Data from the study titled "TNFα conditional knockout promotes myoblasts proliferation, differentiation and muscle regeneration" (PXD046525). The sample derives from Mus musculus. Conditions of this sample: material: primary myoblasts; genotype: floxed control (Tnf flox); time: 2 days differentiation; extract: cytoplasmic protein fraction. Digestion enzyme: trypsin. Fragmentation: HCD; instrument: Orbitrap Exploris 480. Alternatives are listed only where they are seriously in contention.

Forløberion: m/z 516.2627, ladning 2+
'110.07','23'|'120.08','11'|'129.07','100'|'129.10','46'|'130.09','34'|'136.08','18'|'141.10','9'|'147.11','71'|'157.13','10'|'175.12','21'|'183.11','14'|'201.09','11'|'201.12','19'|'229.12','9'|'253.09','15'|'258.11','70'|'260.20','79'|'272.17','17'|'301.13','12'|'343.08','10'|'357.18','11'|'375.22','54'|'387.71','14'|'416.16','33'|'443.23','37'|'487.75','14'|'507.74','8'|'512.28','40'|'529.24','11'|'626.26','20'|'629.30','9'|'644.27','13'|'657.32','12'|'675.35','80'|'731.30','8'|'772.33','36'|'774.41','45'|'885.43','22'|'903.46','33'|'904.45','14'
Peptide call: QEEKPC[Carbamidomethyl]IK
Reliability: 0.95
Chemical formula: C43H74N12O15S | Intensity explained: 42% | Bond coverage: 4 of 7 | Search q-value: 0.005 | Protein: ATP-dependent DNA helicase DDX31 (Ddx31, Q6NZQ2)
Annotation:
'110.07','23' [?]|'120.08','11' [?]|'129.07','100' [?]|'129.10','46' [y1-H2O]|'130.09','34' [y1-NH3]|'136.08','18' [?]|'141.10','9' [?]|'147.11','71' [y1]|'157.13','10' [?]|'175.12','21' [?]|'183.11','14' [?]|'201.09','11' [?]|'201.12','19' [?]|'229.12','9' [?]|'253.09','15' [?]|'258.11','70' [b2]|'260.20','79' [y2]|'272.17','17' [?]|'301.13','12' [?]|'343.08','10' [?]|'357.18','11' [?]|'375.22','54' [?]|'387.71','14' [y6^2]|'416.16','33' [?]|'443.23','37' [y7-H2O^2]|'487.75','14' [?]|'507.74','8' [?]|'512.28','40' [?]|'529.24','11' [?]|'626.26','20' [?]|'629.30','9' [?]|'644.27','13' [?]|'657.32','12' [?]|'675.35','80' [?]|'731.30','8' [?]|'772.33','36' [b6]|'774.41','45' [y6]|'885.43','22' [?]|'903.46','33' [y7]|'904.45','14' [?]